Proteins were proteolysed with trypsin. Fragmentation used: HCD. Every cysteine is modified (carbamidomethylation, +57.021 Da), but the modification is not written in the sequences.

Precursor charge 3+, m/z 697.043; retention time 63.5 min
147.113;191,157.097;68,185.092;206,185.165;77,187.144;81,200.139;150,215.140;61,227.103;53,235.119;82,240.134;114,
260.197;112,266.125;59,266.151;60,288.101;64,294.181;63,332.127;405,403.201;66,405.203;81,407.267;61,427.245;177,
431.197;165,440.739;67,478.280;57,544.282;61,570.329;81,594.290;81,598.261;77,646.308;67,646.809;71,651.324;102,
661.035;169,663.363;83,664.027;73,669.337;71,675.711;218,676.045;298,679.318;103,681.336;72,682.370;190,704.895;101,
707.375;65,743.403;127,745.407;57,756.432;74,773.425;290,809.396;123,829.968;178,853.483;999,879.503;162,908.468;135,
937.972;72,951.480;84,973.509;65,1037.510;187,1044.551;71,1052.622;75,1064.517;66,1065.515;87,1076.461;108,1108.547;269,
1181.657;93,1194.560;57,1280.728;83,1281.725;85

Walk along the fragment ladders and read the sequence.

With m/z 697.043 and charge 3+, the precursor has a neutral mass of 2088.107 Da.

y series, C-terminal end first, starting from the mass of water plus a proton (19.018):
y1 147.113: +128.095 = K
y2 260.197: +113.084 = L/I
y3 407.267: +147.070 = F
y4 570.329: +163.062 = Y
y6 756.432: +186.103 = a gap, perhaps S + V
y7 853.483: +97.051 = P
y9 1052.622: +199.139 = a gap, perhaps A + K
y10 1181.657: +129.035 = E
y11 1280.728: +99.071 = V
Subtract the last y ion from the whole peptide (MH+): 808.39 = an unassigned stretch

For the b series, read from the N-terminus and start from a proton (1.007):
b 332.127: +331.120 = an unassigned stretch
b 431.197: +99.070 = V
b 544.282: +113.085 = L/I
b 681.336: +137.054 = H
b 809.396: +128.060 = Q
b 908.468: +99.072 = V
b 1037.510: +129.042 = E
b 1108.547: +71.037 = A

From b 1108.547, y 853.483 and the neutral mass: 128.09 = K

Reading, N- to C-terminus: (331.120 Da)VLHQVEAKP(186.103 Da)YFLK (unresolved stretches are given as masses). L stands for leucine or isoleucine, which have the same mass.

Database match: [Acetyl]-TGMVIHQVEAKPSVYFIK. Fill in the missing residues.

331.120 = [Acetyl]-TGM (calculated 331.120)
186.103 = SV (calculated 186.100)
Its calculated mass is 2088.108 Da, and the precursor gives 2088.107.

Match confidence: 99%
Annotated peaks:
y(1) 147.113
internal PS-CO 157.097
internal PS 185.092
internal AK 200.139
y(2) 260.197
internal HQ 266.125
b(3) 332.127
a(4) 403.201
b(7)++ 405.203
y(3) 407.267
y(7)++ 427.245
b(4) 431.197
internal VIHQ 478.280
b(5) 544.282
y(4) 570.329
internal PSVYF 594.290
b(6) 681.336
y(12)++ 704.895
internal PSVYFI 707.375
y(6) 756.432
y(13)++ 773.425
b(7) 809.396
y(14)++ 829.968
y(7) 853.483
y(15)++ 879.503
b(8) 908.468
b(9) 1037.510
y(9) 1052.622
b(10) 1108.547
y(10) 1181.657
y(11) 1280.728
y(11) isotope 1281.725